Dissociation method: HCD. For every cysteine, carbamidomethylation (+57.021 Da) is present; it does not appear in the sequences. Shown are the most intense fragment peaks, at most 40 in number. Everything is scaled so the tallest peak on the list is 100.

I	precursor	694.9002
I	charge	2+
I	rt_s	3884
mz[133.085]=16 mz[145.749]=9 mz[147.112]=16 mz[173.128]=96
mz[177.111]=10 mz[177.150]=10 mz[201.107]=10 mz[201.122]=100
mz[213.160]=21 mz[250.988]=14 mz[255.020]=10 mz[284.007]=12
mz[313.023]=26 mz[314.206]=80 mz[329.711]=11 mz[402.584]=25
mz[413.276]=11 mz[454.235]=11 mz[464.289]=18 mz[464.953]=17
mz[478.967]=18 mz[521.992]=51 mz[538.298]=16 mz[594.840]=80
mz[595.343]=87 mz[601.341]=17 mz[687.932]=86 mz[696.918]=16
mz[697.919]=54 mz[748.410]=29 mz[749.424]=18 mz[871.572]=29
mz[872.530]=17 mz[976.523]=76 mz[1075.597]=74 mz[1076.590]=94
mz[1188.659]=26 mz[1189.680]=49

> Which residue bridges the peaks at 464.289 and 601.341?
Subtraction gives 137.052, which matches the residue mass of histidine (H) (137.059).

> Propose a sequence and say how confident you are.
SIIVDIFHGLFK, probability 99%

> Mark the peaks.
* 201.122 = b2
* 173.128 = a2
* 595.343 = y10(2+)+i
* 314.206 = b3
* 594.840 = y10(2+)
* 976.523 = y8
* 1075.597 = y9
* 748.410 = y6
* 213.160 = IV internal
* 464.289 = y4
* 601.341 = y5
* 538.298 = y9(2+)
* 147.112 = y1
* 413.276 = b4

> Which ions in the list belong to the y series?
y1, y4, y5, y6, y8, y9 and y10.

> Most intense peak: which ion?
That's b2 at m/z 201.122, in other words the first 2 residues (SI), charge 1+.

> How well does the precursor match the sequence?
The theoretical m/z is 694.9005, which gives an error of -0.4 ppm.